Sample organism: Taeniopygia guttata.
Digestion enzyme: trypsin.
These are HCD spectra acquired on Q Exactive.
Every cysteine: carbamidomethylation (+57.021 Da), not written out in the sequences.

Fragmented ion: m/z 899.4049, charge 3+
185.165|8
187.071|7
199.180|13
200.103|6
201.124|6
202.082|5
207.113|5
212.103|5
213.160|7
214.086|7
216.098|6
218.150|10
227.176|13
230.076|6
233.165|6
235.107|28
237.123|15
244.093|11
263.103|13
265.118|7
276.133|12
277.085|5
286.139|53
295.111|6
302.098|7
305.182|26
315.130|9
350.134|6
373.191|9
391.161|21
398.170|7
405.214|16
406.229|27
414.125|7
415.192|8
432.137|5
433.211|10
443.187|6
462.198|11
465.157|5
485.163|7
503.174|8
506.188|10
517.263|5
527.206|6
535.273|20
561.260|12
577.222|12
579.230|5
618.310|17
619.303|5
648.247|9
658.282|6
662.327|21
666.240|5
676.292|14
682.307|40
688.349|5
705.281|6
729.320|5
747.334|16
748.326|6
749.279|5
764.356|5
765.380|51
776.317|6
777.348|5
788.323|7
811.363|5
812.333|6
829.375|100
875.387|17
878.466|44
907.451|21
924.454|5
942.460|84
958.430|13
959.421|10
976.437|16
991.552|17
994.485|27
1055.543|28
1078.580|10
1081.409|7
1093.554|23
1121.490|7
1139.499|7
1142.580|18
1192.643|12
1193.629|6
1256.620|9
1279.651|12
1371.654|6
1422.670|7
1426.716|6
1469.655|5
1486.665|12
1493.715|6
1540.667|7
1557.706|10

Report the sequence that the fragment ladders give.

A precursor at m/z 899.4049 with charge 3+ means a neutral mass of 2695.193 Da.

y series, read from the C-terminus, beginning at water plus a proton (19.018):
y2 218.150: +199.132 = a gap, perhaps A + K
y3 305.182: +87.032 = S
y4 406.229: +101.047 = T
y5 535.273: +129.044 = E
y6 682.307: +147.034 = M(+15.99)
y7 829.375: +147.068 = F
y8 942.460: +113.085 = L/I
y9 1055.543: +113.083 = L/I
y10 1142.580: +87.037 = S
y11 1256.620: +114.040 = N
y12 1371.654: +115.034 = D
y13 1486.665: +115.011 = D
y14 1557.706: +71.041 = A
The whole peptide (MH+) lies 1138.49 above the last y ion, matching a stretch that the mass alone does not identify

The b ions, taken from the N-terminus, build up from a proton (1.007):
b ion 286.139: +285.132 = a gap, perhaps E + R, or V + W
b ion 433.211: +147.072 = F
b ion 676.292: +243.081 = a gap, perhaps D + Q, or E + N, or G + W
b ion 747.334: +71.042 = A
b ion 875.387: +128.053 = Q
b ion 976.437: +101.050 = T
b ion 1139.499: +163.062 = Y

What the steps support is <285.132>F<243.081>AQTYADDNSLLFM(+15.99)ETS<199.132>; they leave the rest open. Leu and Ile weigh the same, so both are written L.

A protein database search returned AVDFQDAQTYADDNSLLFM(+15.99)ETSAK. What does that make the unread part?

AVD weighs 285.132, for the gap of 285.132.
QD weighs 243.086, for the gap of 243.081.
AK weighs 199.132, for the gap of 199.132.
Its calculated mass is 2695.196 Da, and the precursor gives 2695.193.

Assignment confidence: near certain
Fragment annotation: 218.15 y2; 305.18 y3; 406.23 y4; 535.27 y5; 682.31 y6; 829.38 y7; 415.19 y7++; 942.46 y8; 1055.54 y9; 1142.58 y10; 1256.62 y11; 1371.65 y12; 1486.67 y13; 1557.71 y14; 286.14 b3; 433.21 b4; 676.29 b6; 747.33 b7; 875.39 b8; 976.44 b9; 1139.50 b10; 201.12 y2-NH3; 517.26 y5-H2O; 618.31 y6-CH4SO; 765.38 y7-CH4SO; 811.36 y7-H2O; 878.47 y8-CH4SO; 924.45 y8-H2O; 991.55 y9-CH4SO; 1078.58 y10-CH4SO; 1422.67 y13-CH4SO; 1469.66 y13-NH3; 1493.72 y14-CH4SO; 658.28 b6-H2O; 729.32 b7-H2O; 958.43 b9-H2O; 1121.49 b10-H2O; 405.21 a4; 187.07 int. DA; 199.18 int. LL-CO; 200.10 int. AQ; 202.08 int. NS; 207.11 int. YA-CO; 216.10 int. QD-CO; 227.18 int. LL; 230.08 int. DN; 235.11 int. YA; 237.12 int. TY-CO; 244.09 int. QD; 263.10 int. DF; 265.12 int. TY; 276.13 int. FQ; 277.09 int. M(+15.99)E; 295.11 int. FM(+15.99); 302.10 int. ADD; 315.13 int. QDA; 350.13 int. YAD; 391.16 int. DFQ; 432.14 int. DDNS; 443.19 int. QDAQ; 462.20 int. FQDA; 506.19 int. DFQD